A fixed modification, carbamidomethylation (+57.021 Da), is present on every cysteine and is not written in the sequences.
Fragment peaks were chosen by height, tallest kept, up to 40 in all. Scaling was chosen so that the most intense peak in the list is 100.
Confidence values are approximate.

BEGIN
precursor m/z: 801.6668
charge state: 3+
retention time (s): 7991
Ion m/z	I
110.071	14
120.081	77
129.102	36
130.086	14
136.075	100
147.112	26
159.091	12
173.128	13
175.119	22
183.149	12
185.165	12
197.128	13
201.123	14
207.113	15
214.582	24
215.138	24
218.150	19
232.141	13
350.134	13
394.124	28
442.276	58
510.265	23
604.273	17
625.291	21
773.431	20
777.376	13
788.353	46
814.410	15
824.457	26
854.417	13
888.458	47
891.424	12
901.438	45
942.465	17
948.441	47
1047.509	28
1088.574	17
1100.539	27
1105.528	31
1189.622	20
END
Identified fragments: 147.112 y1 | 218.150 y2 | 777.376 y7 | 891.424 y8 | 948.441 y9 | 1047.509 y10 | 788.353 y14²⁺ | 394.124 b3 | 129.102 y1-H2O | 130.086 y1-NH3 | 201.123 y2-NH3 | 120.081 imm(F) | 136.075 imm(Y)
Match: YDDM[+15.9949]SEAAFYM[+15.9949]VGNMDEAIAK
Confidence in the match: strong, 90%
Molecular formula: C102H151N23O38S3; Residues the ladder does not order: Y1-D3, M4-A7, A8-M11, M15-I19

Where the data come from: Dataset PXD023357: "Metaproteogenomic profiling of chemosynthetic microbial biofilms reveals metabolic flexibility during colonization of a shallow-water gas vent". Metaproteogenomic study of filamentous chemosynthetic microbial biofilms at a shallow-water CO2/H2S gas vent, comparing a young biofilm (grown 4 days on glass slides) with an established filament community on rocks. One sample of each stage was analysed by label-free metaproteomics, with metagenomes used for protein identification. Experimental condition: organism: microbial mat metagenome (Epsilon- and Gammaproteobacteria); material: filamentous microbial biofilm; setting: shallow-water marine gas vent, about 3 m depth; extract: total protein, Laemmli buffer and urea, in-gel trypsin digest; method: label-free nanoLC-MS/MS, C18, Q Exactive HF, data-dependent acquisition. Enzymatic digestion was performed using trypsin.